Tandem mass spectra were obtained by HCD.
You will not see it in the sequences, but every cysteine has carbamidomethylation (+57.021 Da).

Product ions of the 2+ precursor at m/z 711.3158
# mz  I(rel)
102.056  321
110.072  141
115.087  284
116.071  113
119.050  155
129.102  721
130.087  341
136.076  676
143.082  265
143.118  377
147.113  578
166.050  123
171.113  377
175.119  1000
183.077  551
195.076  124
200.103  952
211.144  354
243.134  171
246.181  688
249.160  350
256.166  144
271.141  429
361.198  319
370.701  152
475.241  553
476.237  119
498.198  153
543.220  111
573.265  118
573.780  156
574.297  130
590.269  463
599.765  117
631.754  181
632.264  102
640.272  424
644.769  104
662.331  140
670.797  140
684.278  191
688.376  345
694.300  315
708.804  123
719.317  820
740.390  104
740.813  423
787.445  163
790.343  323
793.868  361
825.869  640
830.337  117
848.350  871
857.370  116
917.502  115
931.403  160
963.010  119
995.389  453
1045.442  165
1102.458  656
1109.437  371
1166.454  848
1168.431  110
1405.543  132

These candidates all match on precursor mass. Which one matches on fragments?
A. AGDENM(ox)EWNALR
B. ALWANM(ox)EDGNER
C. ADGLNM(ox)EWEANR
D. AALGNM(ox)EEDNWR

D
Matched b and y ion counts: 1 for A, 1 for B, 1 for C and 13 for D.

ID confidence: 0.99
Fragment assignments: 102.06 -> immonium E, 115.09 -> a2, 143.08 -> b2, 175.12 -> y1, 256.17 -> b3, 361.20 -> y2, 475.24 -> y3, 498.20 -> y7^2+, 590.27 -> y4, 631.75 -> y10-NH3^2+, 640.27 -> y10^2+, 719.32 -> y5, 830.34 -> y6-H2O, 848.35 -> y6, 995.39 -> y7, 1102.46 -> y9-CH4SO, 1109.44 -> y8, 1166.45 -> y9